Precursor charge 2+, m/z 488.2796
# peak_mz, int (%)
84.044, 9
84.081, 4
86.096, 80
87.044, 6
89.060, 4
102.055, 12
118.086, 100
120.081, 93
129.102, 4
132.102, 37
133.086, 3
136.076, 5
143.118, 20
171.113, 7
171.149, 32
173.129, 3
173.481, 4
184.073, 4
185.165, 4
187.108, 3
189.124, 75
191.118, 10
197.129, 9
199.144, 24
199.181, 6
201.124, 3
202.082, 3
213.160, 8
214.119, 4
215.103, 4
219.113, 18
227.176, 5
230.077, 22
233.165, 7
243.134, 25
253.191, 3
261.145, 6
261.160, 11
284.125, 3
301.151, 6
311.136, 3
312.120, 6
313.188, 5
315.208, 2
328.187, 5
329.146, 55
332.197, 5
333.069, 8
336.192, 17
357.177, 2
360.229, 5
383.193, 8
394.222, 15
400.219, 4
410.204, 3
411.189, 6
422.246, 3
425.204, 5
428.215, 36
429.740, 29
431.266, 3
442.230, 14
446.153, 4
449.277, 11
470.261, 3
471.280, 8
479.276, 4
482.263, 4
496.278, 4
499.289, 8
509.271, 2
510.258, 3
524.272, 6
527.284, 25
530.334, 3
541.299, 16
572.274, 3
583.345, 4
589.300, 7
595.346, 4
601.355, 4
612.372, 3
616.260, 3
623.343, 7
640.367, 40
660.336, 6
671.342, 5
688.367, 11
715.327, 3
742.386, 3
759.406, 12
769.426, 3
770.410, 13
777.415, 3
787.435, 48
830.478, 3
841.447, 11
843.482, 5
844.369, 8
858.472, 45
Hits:
1. VVNDVLFAV, probability 99%
Modified residues: none; Calculated monoisotopic mass: 974.5437 Da; Precursor error: +1.0 ppm; Matched intensity: 71%; Backbone bonds with an ion: 7 of 8; From protein: GSK3B-interacting protein (GSKIP, Q9P0R6); Position in protein: 40-48; Organism: Homo sapiens; Observed mass: 974.545 Da; Residues the ladder does not order: none
Matched peaks: 118.086 y1; 189.124 y2; 336.192 y3; 449.277 y4; 777.415 y7; 199.144 b2; 313.188 b3; 428.215 b4; 527.284 b5; 640.367 b6; 787.435 b7; 858.472 b8; 171.113 y2-H2O; 431.266 y4-H2O; 759.406 y7-H2O; 410.204 b4-H2O; 411.189 b4-NH3; 509.271 b5-H2O; 510.258 b5-NH3; 623.343 b6-NH3; 769.426 b7-H2O; 770.410 b7-NH3; 841.447 b8-NH3; 171.149 a2; 400.219 a4; 499.289 a5; 612.372 a6; 830.478 a8; 479.276 prec-H2O²⁺; 185.165 int(VL-CO); 187.108 int(DV-CO); 191.118 int(FA-CO); 202.082 int(ND-CO); 213.160 int(VL); 214.119 int(VN); 215.103 int(DV); 219.113 int(FA); 230.077 int(ND); 233.165 int(LF-CO); 261.160 int(LF); 328.187 int(DVL); 329.146 int(VND); 332.197 int(LFA); 360.229 int(VLF); 442.230 int(NDVL); 86.096 imm(L/I); 120.081 imm(F)

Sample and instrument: The biological source of the sample is Homo sapiens. These are peptides measured without any protease digest. Fragment spectra were generated by HCD and measured on Orbitrap Fusion.